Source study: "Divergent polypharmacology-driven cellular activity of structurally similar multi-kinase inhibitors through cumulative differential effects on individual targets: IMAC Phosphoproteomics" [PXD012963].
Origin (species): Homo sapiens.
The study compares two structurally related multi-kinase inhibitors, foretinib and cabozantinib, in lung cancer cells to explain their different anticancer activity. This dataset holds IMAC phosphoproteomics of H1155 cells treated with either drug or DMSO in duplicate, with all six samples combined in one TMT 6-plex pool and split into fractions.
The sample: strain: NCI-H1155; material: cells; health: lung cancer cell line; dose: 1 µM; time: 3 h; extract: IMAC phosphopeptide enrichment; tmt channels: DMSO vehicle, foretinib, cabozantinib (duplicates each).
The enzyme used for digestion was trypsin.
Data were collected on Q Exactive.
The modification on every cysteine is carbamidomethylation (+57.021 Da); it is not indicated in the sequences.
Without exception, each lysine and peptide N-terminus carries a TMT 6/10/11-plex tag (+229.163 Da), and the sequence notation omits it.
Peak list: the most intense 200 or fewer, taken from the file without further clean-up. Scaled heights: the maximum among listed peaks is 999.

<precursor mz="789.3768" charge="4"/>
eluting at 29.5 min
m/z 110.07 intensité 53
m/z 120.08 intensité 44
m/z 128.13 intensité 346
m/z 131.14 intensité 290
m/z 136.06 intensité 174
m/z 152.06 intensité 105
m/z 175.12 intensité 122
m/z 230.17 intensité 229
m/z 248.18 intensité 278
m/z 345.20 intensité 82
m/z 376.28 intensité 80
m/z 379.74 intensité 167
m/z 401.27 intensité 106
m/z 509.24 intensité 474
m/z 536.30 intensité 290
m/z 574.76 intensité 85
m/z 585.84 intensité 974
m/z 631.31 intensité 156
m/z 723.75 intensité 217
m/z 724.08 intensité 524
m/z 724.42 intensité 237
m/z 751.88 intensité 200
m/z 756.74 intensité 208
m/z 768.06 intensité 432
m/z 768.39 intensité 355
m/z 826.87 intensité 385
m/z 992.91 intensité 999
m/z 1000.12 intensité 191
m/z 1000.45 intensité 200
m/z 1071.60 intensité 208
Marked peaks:
175.12 → y1+
379.74 → y4++
1071.60 → y7+
536.30 → y7++
585.84 → y8++
751.88 → y11++
345.20 → b1+
509.24 → b7++
574.76 → b8++
631.31 → b9++
826.87 → b12++
992.91 → b15++
120.08 → F immonium
230.17 → tag ion
128.13 → reporter
131.14 → reporter
First choice: DSAQRDDMIFEDCGDVPSEPKER (90%)
Theoretical neutral mass: 3153.4749 Da
Mass error: +1.0 ppm
Matched intensity: 62%
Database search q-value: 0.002
Source protein: Sodium/potassium-transporting ATPase subunit beta-1 (ATP1B1, P05026)
Location: 114-136
Order not shown by the fragments: S2-D7, F10-D12, C13-D15, P17-E19, P20-E22